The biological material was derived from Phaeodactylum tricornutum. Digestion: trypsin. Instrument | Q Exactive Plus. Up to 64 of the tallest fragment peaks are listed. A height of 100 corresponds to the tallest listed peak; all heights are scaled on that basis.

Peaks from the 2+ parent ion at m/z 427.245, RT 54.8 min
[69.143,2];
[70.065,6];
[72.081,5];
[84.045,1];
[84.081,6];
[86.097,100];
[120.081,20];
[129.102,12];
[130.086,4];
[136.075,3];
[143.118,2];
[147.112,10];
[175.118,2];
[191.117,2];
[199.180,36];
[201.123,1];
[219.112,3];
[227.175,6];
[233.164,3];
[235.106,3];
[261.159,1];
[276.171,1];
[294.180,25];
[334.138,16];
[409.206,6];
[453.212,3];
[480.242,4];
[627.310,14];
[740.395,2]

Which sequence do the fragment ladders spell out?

The precursor ion (m/z 427.245, charge 2+) has a neutral mass of 852.475 Da.

The y ladder begins at 19.018 (water plus a proton) and is read from the C-terminus:
y1 147.112: +128.094 = K
y2 294.180: +147.068 = F
y3 409.206: +115.026 = D
y4 480.242: +71.036 = A
y5 627.310: +147.068 = F
y6 740.395: +113.085 = L/I
From the last y ion to the whole peptide (MH+): 113.09 = L/I

Record: peptide LLFADFK, matched; mass 852.475 Da, calculated. Note that the steps do not separate L from I.

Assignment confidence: high
Peak identities:
84.081: immonium K-NH3
86.097: immonium L/I
120.081: immonium F
129.102: y1-H2O
130.086: y1-NH3
147.112: y1
191.117: int. FA-CO
199.180: a2
219.112: int. FA
227.175: b2
233.164: int. LF-CO
261.159: int. LF
276.171: y2-H2O
294.180: y2
334.138: int. FAD
409.206: y3
480.242: y4
627.310: y5
740.395: y6